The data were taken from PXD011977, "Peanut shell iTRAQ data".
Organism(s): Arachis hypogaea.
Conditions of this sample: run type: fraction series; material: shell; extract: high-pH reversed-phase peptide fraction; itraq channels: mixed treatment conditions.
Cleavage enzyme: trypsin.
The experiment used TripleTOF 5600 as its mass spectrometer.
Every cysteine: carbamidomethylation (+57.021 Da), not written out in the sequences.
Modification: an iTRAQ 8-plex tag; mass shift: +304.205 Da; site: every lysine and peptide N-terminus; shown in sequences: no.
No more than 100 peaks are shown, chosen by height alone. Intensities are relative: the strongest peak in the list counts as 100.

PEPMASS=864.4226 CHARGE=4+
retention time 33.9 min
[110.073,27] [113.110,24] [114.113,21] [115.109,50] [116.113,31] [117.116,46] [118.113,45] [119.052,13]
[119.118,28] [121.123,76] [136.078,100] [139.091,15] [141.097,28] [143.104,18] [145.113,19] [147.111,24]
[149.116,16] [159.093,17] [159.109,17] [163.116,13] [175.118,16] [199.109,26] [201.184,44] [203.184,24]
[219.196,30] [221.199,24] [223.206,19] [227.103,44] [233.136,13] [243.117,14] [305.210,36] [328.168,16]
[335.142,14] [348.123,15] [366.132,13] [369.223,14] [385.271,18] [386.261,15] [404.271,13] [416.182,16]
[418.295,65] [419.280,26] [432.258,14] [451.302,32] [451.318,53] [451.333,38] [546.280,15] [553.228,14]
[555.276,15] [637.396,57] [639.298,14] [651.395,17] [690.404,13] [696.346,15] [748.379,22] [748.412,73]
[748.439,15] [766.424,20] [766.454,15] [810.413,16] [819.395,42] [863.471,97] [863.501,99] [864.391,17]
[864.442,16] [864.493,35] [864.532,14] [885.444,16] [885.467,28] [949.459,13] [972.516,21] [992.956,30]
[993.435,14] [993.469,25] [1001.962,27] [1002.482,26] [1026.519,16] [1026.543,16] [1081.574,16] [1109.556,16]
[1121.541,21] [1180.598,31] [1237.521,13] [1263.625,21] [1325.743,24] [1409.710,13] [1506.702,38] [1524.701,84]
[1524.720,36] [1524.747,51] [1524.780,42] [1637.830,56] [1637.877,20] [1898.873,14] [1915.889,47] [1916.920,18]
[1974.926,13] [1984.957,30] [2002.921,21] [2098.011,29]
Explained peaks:
* 451.318 = y1
* 637.396 = y2
* 766.454 = y3
* 432.258 = y4++
* 1026.543 = y5
* 418.295 = b1
* 748.412 = b5
* 885.467 = b6
* 972.516 = b7
* 1109.556 = b8
* 555.276 = b8++
* 1180.598 = b9
* 1409.710 = b11
* 1524.747 = b12
* 1637.830 = b13
* 1915.889 = b15
* 639.298 = b15+++
* 2002.921 = b16
* 1001.962 = b16++
* 748.439 = y3-H2O
* 819.395 = y12-NH3++
* 546.280 = b8-H2O++
* 1263.625 = b10-H2O
* 696.346 = b11-H2O++
* 1506.702 = b12-H2O
* 810.413 = b13-H2O++
* 1898.873 = b15-NH3
* 949.459 = b15-H2O++
* 1984.957 = b16-H2O
* 992.956 = b16-H2O++
* 2098.011 = b17-H2O
* 1081.574 = a8
* 199.109 = int PE-CO
* 227.103 = int PE
* 110.073 = Imm-H
* 136.078 = Imm-Y
* 159.093 = Imm-W
* 305.210 = tag ion
* 113.110 = tag reporter
* 114.113 = tag reporter
* 115.109 = tag reporter
* 116.113 = tag reporter
* 117.116 = tag reporter
* 118.113 = tag reporter
* 119.118 = tag reporter
Possible sequences:
  IGGTN[+0.9840]HSHATQDLYDSIAAGNYPEWK (prob. 0.95)
Elemental formula: C139[13C]14H228N40[15N]2O49
Mass error: -12.7 ppm
Share of listed intensity explained: 51%
Protein match: Catalase (Ahy_A08g037744, A0A445BRP0)
Residues: 243-268
Organism: Arachis hypogaea
Measured neutral mass: 3453.661 Da